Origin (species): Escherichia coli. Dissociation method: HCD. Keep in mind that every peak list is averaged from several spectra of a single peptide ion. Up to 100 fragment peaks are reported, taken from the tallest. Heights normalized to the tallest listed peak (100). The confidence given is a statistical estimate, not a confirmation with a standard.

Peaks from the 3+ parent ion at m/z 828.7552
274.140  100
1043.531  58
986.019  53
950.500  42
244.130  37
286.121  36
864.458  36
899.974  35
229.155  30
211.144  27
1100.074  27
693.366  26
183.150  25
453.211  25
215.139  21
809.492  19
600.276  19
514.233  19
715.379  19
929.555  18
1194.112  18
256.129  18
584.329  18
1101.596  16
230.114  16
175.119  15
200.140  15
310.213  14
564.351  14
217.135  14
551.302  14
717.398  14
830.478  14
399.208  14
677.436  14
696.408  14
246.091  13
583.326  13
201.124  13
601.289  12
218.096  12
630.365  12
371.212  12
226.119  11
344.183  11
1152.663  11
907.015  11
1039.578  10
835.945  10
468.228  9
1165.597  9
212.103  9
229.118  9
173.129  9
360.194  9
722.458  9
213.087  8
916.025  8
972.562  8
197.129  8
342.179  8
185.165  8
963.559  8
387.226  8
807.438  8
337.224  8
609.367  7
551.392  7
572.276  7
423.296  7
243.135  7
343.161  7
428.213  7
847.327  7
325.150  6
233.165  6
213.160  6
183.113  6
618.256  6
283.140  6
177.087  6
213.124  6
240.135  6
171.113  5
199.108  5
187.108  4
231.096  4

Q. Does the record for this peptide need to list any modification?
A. Nope.

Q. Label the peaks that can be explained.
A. 175.119 [y(1) +R], 972.562 [y(8)], 1101.596 [y(9) +E], 551.302 [y(9)++], 807.438 [y(14)++], 835.945 [y(15)++ +G], 864.458 [y(16)++ +G], 899.974 [y(17)++ +A], 950.500 [y(18)++ +T], 986.019 [y(19)++ +A], 1043.531 [y(20)++ +D], 1100.074 [y(21)++ +L], 1165.597 [y(22)++ +M], 1194.112 [y(23)++ +G], 286.121 [b(3) +PGM], 399.208 [b(4) +L], 514.233 [b(5) +D], 371.212 [a(4)], 212.103 [int(TAG-H2O)], 226.119 [int(ATA-H2O)], 230.114 [int(TAG)], 244.130 [int(ATA)]

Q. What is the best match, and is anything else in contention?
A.
  PGMLDATAGGVVQADEQLLESARR (99%)

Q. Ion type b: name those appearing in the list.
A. b3, b4 and b5.

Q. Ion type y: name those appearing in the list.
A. y1, y8, y9, y14, y15, y16, y17, y18, y19, y20, y21, y22 and y23.